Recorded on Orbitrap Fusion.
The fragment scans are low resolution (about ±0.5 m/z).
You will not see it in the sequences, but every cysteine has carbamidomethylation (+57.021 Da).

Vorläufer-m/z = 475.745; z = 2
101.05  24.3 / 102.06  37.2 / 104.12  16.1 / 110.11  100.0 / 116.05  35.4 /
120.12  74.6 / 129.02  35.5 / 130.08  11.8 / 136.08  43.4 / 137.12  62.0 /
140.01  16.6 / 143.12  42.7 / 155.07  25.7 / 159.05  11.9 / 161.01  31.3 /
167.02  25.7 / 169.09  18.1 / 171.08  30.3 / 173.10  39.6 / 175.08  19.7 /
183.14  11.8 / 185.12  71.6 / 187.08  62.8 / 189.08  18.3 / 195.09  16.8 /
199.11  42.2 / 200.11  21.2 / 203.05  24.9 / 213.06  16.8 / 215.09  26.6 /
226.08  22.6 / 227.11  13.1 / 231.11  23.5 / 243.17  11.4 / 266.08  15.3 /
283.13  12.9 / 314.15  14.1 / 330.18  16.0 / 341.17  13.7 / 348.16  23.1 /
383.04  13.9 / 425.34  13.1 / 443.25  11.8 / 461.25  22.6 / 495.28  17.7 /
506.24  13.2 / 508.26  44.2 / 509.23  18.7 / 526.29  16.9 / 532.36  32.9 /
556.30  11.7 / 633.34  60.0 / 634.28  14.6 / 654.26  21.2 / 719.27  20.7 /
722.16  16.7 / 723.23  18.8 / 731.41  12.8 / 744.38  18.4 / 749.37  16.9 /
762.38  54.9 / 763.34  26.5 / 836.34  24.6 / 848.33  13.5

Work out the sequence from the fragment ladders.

Precursor neutral mass is 949.475 Da (m/z 475.745, charge state 2+).

y-ion series, C-terminus onward, starting at 19.018 (water plus a proton):
y 185.12: +166.10 = a stretch that the mass alone does not identify
y 348.16: +163.04 = Y
y 461.25: +113.09 = L/I
y 532.36: +71.11 = A
y 633.34: +100.98 = T
y 762.38: +129.04 = E
From the last y ion up to MH+: 188.10 = a gap that fits G + M, or S + T (order open)

Result: <gap 188.10>ETALY<gap 166.10>, incomplete where a mass is shown. Each L may be isoleucine.

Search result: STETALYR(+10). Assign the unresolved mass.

The gap of 188.10 is ST, calculated 188.080.
The gap of 166.10 is R(+10), calculated 166.109.
Total: 949.474 Da calculated, 949.475 Da from the precursor.

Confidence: 0.99
Assigned peaks:
ion	m/z
imm(Y)	136.08
a2	161.01
y1-H2O	167.02
b2-H2O	171.08
y1	185.12
b2	189.08
y2-H2O	330.18
y2	348.16
y3-H2O	443.25
y3	461.25
y4	532.36
y5	633.34
y5 13C	634.28
y6-H2O	744.38
y6	762.38
y6 13C	763.34